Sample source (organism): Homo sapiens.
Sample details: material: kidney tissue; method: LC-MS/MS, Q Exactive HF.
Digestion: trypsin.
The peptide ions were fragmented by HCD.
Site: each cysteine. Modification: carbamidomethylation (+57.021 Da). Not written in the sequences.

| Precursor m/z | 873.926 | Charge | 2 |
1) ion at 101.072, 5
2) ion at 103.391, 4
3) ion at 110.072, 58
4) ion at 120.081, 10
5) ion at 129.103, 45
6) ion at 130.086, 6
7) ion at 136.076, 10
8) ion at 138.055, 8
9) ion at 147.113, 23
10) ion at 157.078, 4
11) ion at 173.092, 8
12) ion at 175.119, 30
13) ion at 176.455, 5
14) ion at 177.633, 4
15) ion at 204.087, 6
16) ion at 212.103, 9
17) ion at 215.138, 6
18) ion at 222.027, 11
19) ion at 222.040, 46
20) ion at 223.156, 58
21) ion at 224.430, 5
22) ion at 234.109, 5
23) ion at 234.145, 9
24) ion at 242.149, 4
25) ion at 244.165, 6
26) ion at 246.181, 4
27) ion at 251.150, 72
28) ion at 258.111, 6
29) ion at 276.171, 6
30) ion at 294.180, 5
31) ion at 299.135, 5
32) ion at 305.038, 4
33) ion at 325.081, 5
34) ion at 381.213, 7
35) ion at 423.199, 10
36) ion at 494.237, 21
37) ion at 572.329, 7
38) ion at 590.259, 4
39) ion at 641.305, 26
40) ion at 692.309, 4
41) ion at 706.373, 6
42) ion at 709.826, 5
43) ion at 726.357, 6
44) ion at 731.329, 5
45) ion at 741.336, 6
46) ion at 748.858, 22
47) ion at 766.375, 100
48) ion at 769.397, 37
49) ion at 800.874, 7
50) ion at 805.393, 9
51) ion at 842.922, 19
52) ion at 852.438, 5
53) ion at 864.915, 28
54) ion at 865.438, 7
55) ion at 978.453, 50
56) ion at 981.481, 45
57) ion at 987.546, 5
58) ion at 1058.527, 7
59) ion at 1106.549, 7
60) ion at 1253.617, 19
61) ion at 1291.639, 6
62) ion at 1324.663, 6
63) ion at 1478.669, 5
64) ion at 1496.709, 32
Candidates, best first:
- HLGDAFKPDPNSSSFK (99%)
Mods: none; Calculated monoisotopic mass: 1745.8373 Da; From protein: TNF receptor-associated factor 3 (TRAF3, Q13114); Residues: 507-522; Protein's organism: Homo sapiens; Observed mass: 1745.837 Da; Order not fixed by the main ion series: G3-D4, P8-D9, P10-S13
Fragment ions:
147.113 y1 +K
294.180 y2 +F
381.213 y3 +S
766.375 y7
978.453 y9 +PD
1106.549 y10 +K
1253.617 y11 +F
1324.663 y12 +A
1496.709 y14 +GD
748.858 y14++
805.393 y15++ +L
251.150 b2 +HL
423.199 b4 +GD
494.237 b5 +A
641.305 b6 +F
769.397 b7 +K
981.481 b9 +PD
800.874 b15++
129.103 y1-H2O
130.086 y1-NH3
276.171 y2-H2O
223.156 a2
864.915 precursor-H2O++
212.103 int(PN)
299.135 int(PNS)
110.072 imm H
120.081 imm F